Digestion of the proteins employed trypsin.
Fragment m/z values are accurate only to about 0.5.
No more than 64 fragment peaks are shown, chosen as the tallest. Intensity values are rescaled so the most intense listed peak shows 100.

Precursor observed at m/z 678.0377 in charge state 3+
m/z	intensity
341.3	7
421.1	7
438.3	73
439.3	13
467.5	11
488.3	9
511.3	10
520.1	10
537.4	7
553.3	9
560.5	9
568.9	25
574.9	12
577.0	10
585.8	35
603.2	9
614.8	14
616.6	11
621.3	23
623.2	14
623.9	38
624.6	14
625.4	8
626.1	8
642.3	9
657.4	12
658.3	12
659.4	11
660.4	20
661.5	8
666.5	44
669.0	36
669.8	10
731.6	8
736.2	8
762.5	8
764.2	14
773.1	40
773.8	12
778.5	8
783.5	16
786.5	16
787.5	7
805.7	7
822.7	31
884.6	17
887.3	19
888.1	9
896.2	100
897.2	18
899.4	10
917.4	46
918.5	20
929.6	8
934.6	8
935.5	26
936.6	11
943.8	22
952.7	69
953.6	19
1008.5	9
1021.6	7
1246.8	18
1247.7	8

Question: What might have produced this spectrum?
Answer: KLFVGQIPQHTTEQHIR, very strong

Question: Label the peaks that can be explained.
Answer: 553.3: y4; 783.5: y6; 884.6: y7; 1021.6: y8; 511.3: y8(2+); 341.3: y8(3+); 1246.8: y10; 623.9: y10(2+); 773.1: y13(2+); 822.7: y14(2+); 896.2: y15(2+); 952.7: y16(2+); 488.3: b4; 786.5: b7; 574.9: b10(2+); 929.6: b16(2+); 616.6: b11-H2O(2+); 731.6: b13-H2O(2+); 787.5: b7+i; 1247.7: y10+i

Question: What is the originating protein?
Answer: RRM domain-containing protein (CHLRE_03g177200v5, A0A2K3DXG9), residues 106 to 122 (shared; other genes: 1).

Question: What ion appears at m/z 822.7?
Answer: What appears at m/z 822.7 is y14(2+), namely the last 14 residues (VGQIPQHTTEQHIR), charge 2+.